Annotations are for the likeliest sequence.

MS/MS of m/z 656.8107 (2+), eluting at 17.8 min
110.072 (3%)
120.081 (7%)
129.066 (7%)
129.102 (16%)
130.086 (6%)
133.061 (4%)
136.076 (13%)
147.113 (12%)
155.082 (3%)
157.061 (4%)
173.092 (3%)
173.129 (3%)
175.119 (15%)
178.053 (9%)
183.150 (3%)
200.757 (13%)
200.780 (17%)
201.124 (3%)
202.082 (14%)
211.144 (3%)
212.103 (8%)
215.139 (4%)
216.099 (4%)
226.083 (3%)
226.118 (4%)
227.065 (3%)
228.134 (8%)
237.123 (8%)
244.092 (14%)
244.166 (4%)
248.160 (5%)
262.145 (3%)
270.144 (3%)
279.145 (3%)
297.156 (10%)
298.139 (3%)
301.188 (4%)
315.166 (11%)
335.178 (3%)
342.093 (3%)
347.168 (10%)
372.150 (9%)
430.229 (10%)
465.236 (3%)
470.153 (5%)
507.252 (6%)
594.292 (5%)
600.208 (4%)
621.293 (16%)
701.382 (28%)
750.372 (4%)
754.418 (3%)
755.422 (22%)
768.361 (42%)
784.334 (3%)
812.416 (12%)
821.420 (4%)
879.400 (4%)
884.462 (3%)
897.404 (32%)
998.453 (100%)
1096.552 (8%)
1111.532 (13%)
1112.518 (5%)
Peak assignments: 175.119: y(1) +R, 507.252: y(5), 621.293: y(6) +N, 768.361: y(7) +F, 897.404: y(8) +E, 998.453: y(9) +T, 1111.532: y(10) +I, 202.082: b(2) +NS, 315.166: b(3) +I, 879.400: y(8)-H2O, 297.156: b(3)-H2O, 298.139: b(3)-NH3, 173.129: int SI-CO, 201.124: int SI, 215.139: int IT, 120.081: immonium F
Match: NSITEFNSGTSR
Reliability: confident
Calculated mass: 1311.6055 Da | Precursor mass error: +1.0 ppm | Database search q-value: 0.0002 | Protein's organism: Apis mellifera | Measured neutral mass: 1311.607 Da | Residues the ladder does not order: N1-S2, S8-S11

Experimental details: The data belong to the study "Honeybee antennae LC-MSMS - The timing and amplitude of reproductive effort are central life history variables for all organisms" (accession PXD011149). Organism(s): Apis mellifera. Protein digestion was performed with trypsin. The instrument in this experiment was Q Exactive.